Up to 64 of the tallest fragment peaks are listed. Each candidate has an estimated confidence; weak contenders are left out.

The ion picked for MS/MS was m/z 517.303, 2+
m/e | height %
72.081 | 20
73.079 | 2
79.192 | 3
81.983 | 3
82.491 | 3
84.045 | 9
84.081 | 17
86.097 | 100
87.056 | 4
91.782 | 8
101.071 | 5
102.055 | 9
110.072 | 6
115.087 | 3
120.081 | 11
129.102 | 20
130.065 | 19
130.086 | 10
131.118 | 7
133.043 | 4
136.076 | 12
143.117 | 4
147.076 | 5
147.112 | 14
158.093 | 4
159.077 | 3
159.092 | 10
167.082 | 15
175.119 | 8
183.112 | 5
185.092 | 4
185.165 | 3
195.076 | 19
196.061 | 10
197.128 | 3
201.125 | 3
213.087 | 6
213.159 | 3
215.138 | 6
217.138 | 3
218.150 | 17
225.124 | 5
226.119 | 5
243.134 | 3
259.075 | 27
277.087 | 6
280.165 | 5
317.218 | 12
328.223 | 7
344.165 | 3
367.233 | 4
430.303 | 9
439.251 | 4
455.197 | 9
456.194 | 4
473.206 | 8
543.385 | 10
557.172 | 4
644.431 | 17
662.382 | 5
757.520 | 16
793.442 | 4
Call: EM(ox)ITLLVAK - very high, 99%
PTMs: oxidation on M2 | Monoisotopic mass: 1032.5889 Da | Intensity explained: 60% | Protein: Calcium-dependent secretion activator 1 (Cadps, Q80TJ1) | Position in protein: 1178-1186 | Organism: Mus musculus | Observed mass: 1032.591 Da | Order not fixed by the main ion series: E1-M2
Fragment ions: 72.081 = imm(V), 84.045 = imm(E-H2O), 84.081 = imm(K-NH3), 86.097 = imm(L/I), 102.055 = a(1), 129.102 = y(1)-H2O, 130.086 = y(1)-NH3, 147.112 = y(1), 185.165 = internal LV-CO, 197.128 = internal IT-H2O, 201.125 = y(2)-NH3, 213.087 = b(2)-CH4SO, 213.159 = internal LV, 215.138 = internal IT, 218.150 = y(2), 259.075 = b(2)-H2O, 277.087 = b(2), 317.218 = y(3), 328.223 = internal ITL, 430.303 = y(4), 473.206 = b(4)-H2O, 543.385 = y(5), 644.431 = y(6), 757.520 = y(7)

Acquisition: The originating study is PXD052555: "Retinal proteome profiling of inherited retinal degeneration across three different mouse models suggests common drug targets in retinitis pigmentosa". Origin (species): Mus musculus. Conditions of this sample: material: retina; genotype: Pde6b rd10 homozygous; health: retinitis pigmentosa model; time: postnatal day 38; setting: dark rearing to postnatal day 28, then cyclic light rearing for 9 days; sex: male. enzyme=trypsin. Tandem mass spectra were obtained on Q Exactive by means of HCD fragmentation.